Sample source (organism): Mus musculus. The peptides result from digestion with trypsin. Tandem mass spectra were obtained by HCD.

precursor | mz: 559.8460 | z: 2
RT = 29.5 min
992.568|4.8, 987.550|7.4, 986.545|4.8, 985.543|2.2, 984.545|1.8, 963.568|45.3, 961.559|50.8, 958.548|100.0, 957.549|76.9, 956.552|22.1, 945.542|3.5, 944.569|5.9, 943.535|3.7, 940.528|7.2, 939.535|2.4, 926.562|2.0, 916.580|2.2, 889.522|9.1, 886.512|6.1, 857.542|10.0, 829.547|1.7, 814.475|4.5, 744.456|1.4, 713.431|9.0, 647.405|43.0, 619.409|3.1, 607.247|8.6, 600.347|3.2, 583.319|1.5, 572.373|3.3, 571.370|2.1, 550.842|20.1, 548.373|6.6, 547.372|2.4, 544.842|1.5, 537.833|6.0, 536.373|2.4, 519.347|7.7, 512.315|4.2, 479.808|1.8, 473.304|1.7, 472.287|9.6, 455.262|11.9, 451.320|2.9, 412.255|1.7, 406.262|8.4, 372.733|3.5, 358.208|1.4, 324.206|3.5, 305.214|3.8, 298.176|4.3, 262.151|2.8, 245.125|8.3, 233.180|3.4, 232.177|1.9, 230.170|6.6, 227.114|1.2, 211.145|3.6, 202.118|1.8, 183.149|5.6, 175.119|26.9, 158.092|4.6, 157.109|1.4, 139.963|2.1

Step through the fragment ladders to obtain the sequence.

The precursor sits at m/z 559.8460 with charge 2+, so the neutral mass is 1117.677 Da.

Reading the y ions from the C-terminus, with water plus a proton (19.018) as the start:
y1 175.119: +156.101 = R
y2 262.151: +87.032 = S
y4 472.287: +210.136 = a gap, perhaps L/I + P
y5 600.347: +128.060 = Q
y6 713.431: +113.084 = L/I
Beyond the last y ion, up to the whole peptide (MH+): 405.25 = T with the terminal +304.21

In the b series, reading runs from the N-terminus and begins at a proton (1.007):
b1 406.262: +405.255 = T with the terminal +304.21
b2 519.347: +113.085 = L/I
b3 647.405: +128.058 = Q
b4 744.456: +97.051 = P
b5 857.542: +113.086 = L/I
b6 944.569: +87.027 = S
Mass difference, last b ion to MH+ minus H2O: 156.11 = R

This spectrum was matched to [TMTpro]-TLQPLSR, which has a computed mass of 1117.678 Da. These steps cannot tell L from I.

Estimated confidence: very high, 99%
Annotation:
157.11 y_1-H2O
158.09 y_1-NH3
175.12 y_1
245.13 y_2-NH3
262.15 y_2
298.18 internal PLS
305.21 whole tag
358.21 y_3-NH3
406.26 b_1
455.26 y_4-NH3
472.29 y_4
519.35 b_2
550.84 p-H2O++
583.32 y_5-NH3
600.35 y_5
619.41 a_3
647.41 b_3
713.43 y_6
744.46 b_4
829.55 a_5
857.54 b_5
916.58 a_6
926.56 b_6-H2O
944.57 b_6